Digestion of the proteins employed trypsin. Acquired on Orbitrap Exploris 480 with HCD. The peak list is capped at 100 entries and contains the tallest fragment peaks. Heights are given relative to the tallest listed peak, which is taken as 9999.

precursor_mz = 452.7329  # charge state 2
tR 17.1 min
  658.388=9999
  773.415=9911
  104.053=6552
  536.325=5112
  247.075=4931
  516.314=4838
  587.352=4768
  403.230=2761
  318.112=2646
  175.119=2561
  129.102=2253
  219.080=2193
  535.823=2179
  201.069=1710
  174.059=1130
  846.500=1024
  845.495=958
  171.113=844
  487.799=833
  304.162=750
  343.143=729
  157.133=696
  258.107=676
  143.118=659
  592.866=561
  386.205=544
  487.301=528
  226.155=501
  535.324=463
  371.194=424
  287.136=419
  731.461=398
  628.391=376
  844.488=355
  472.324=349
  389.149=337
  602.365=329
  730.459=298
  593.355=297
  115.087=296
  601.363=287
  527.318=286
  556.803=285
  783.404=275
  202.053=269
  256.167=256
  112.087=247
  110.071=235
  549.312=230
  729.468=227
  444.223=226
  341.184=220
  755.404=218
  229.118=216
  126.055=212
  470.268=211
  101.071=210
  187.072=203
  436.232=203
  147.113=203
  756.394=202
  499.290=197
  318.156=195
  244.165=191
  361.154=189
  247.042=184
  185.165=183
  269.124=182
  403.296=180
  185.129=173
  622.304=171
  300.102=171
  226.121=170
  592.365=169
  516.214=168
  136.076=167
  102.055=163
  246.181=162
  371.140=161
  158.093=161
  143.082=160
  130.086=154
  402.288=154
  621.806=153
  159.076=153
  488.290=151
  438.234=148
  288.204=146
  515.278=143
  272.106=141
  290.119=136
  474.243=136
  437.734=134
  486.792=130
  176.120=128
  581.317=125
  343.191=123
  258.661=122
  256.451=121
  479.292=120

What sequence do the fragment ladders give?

Converting the precursor at m/z 452.7329 (2+) to neutral mass gives 903.451 Da.

The y series is read from the C-terminus and starts from water plus a proton (19.018):
y1 175.119: +156.101 = R
y2 304.162: +129.043 = E
y3 403.230: +99.068 = V
y4 516.314: +113.084 = L/I
y5 587.352: +71.038 = A
y6 658.388: +71.036 = A
y7 773.415: +115.027 = D
From the last y ion to the intact peptide (MH+): 131.04 = M

b ladder, starting at 1.007 for a proton, read from the N-terminus:
b2 247.075: +246.068 = a mass that would fit D + M
b3 318.112: +71.037 = A
b4 389.149: +71.037 = A

Result: MDAALVER, 903.448 Da (calculated). Caveat: nothing in these steps tells L from I.

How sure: 0.99
Peak annotations: y1 = 175.119, y2 = 304.162, y3 = 403.230, y4 = 516.314, y4 2+ = 258.661, y5 = 587.352, y6 = 658.388, y7 = 773.415, b2 = 247.075, b3 = 318.112, b4 = 389.149, y1-NH3 = 158.093, y2-NH3 = 287.136, y3-NH3 = 386.205, y4-NH3 = 499.290, y7-H2O = 755.404, y7-NH3 = 756.394, b3-H2O = 300.102, b4-H2O = 371.140, a2 = 219.080, a3 = 290.119, a4 = 361.154, precursor-NH3 2+ = 444.223, internal AA-CO = 115.087, internal AA = 143.082, internal AL-CO = 157.133, internal DA-CO = 159.076, internal AL = 185.129, internal DA = 187.072, internal VE = 229.118, internal AAL = 256.167, internal DAA = 258.107, internal DAAL = 371.194, imm. E = 102.055, imm. M = 104.053, imm. R-NH3 = 112.087, y1 isotope = 176.120